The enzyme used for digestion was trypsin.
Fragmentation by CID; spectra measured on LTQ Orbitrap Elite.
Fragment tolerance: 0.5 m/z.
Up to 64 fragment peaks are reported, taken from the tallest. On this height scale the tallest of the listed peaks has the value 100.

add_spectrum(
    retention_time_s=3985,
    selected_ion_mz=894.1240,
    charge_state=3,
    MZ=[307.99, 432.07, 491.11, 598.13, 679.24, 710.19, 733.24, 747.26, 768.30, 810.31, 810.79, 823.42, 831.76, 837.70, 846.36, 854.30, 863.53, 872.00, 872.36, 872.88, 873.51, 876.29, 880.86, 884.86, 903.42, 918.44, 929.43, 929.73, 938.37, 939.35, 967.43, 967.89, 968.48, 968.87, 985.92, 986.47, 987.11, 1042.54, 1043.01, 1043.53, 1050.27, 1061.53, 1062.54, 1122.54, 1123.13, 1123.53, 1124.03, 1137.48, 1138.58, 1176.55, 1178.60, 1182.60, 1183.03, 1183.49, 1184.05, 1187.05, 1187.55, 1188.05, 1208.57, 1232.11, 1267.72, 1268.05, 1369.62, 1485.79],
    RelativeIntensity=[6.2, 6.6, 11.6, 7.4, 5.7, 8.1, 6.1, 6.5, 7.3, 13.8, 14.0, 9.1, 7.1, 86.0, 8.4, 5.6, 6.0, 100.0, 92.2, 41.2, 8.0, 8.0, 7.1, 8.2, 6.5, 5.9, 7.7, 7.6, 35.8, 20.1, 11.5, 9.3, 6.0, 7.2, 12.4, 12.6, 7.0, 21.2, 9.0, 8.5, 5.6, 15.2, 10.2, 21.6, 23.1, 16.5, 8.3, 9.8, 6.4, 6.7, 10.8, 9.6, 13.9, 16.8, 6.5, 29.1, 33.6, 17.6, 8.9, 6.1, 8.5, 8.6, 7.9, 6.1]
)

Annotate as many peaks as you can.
{"432.07": "y(4)", "747.26": "y(7) +TVD", "846.36": "y(8) +V", "903.42": "y(9) +G", "1061.53": "y(11) +SA", "1176.55": "y(12) +D", "1485.79": "y(15) +PLV", "872.00": "y(17)²⁺ +TR", "929.43": "y(18)²⁺ +D", "986.47": "y(19)²⁺ +I", "1042.54": "y(20)²⁺ +I", "1122.54": "y(21)²⁺ +C[+57.0215]", "1187.55": "y(22)²⁺ +E", "837.70": "y(23)³⁺ +H", "307.99": "b(3) +VAH", "710.19": "b(6) +EC[+57.0215]I", "823.42": "b(7) +I", "938.37": "b(8) +D", "810.79": "b(14)²⁺", "854.30": "b(15)²⁺ +S", "967.43": "b(18)²⁺ +AGV", "679.24": "b(19)³⁺ +T", "1183.03": "b(22)²⁺ +VDD", "1232.11": "b(23)²⁺ +V", "1268.05": "b(24)²⁺ +A", "939.35": "b(8)+i", "1062.54": "y(11)+i"}

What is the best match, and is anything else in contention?
VAHEC[+57.0215]IIDTRPLVDSAGVTVDDVAK
How sure: 0.99
Alternatives: nothing close